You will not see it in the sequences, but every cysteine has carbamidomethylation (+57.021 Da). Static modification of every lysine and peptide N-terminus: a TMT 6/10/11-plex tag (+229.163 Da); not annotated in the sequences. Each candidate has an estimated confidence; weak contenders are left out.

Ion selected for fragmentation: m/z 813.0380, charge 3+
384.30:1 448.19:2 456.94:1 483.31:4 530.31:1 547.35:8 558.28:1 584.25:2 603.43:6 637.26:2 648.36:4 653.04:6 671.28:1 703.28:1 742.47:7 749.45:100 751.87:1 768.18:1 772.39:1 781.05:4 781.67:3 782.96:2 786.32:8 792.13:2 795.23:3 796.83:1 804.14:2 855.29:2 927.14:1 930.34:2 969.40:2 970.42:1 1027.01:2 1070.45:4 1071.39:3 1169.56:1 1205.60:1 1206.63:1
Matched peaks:
m/z 1070.45: y9
m/z 792.13: b13^2+
m/z 782.96: b13-18^2+
m/z 1071.39: y9 isotope
Hits: {"M(ox)ATENGGSFQVTNSMDEAFR": 0.90}
Mods: oxidation on M1; Intensity explained: 6%; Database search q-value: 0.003; Protein match: ornithine carbamoyltransferase (PAPYR_676, M4QW99); Position in protein: 258-277; Stretches of unproven order: M1-V11, T12-N13, S14-R20

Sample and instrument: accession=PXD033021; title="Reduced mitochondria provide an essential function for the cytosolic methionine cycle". Taxonomy: Paratrimastix pyriformis. The sample: material: cells; tmt channels: differential centrifugation subcellular fractions (LOPIT). Cleavage enzyme: trypsin. Instrument: Orbitrap Fusion (fragmentation by CID). The fragment scans are low resolution (about ±0.5 m/z).